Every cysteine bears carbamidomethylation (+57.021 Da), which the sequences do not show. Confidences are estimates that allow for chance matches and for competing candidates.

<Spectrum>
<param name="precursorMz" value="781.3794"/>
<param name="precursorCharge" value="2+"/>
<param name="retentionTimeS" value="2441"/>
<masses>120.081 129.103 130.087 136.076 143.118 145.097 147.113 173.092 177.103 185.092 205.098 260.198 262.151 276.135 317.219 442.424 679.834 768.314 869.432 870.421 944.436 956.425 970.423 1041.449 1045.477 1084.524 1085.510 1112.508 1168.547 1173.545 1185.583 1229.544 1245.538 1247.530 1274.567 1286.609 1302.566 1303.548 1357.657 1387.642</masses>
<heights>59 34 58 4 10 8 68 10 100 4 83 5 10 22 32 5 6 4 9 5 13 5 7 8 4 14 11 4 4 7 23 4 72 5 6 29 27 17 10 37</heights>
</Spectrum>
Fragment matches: 147.113 = y1 +K, 260.198 = y2 +I, 317.219 = y3 +G, 869.432 = y9, 1084.524 = y11 +NT, 1185.583 = y12 +T, 1286.609 = y13 +T, 1357.657 = y14 +A, 205.098 = b2 +GF, 276.135 = b3 +A, 1245.538 = b13, 1302.566 = b14 +G, 129.103 = y1-H2O, 130.087 = y1-NH3, 1168.547 = y12-NH3, 177.103 = a2, 1274.567 = a14, 145.097 = int(AT-CO), 173.092 = int(AT), 120.081 = F immonium
Sequence: GFATTNTSGITGDGIK, carrying a sodium ion in place of a proton (+21.982 Da) at an undetermined site
Posterior probability: 90%

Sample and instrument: The sample: material: cell pellet. Enzymatic digestion was performed using trypsin. The mass spectrometer was Q Exactive.